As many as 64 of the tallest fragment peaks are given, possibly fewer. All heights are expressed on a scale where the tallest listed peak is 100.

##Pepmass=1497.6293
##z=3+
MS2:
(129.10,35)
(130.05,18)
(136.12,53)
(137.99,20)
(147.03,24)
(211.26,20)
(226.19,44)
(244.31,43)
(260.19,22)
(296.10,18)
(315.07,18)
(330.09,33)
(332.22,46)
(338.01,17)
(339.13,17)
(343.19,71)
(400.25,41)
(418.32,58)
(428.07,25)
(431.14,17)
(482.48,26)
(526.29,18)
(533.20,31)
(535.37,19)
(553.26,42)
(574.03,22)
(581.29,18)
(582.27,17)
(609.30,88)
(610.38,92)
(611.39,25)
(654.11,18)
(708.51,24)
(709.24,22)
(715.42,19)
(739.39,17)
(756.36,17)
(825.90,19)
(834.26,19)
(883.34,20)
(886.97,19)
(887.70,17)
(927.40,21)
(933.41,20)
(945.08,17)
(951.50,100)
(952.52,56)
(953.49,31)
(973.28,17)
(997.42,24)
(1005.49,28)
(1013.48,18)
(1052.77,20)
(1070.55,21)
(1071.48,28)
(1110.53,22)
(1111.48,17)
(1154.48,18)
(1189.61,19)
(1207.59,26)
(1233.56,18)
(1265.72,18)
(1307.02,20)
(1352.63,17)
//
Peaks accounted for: no ion series assigned
First choice: unknown
Precursor neutral mass: 4489.866 Da

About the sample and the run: The sample was obtained from Mus musculus. Instrument = Orbitrap Fusion Lumos. MS2 resolution: low (0.5 m/z tolerance).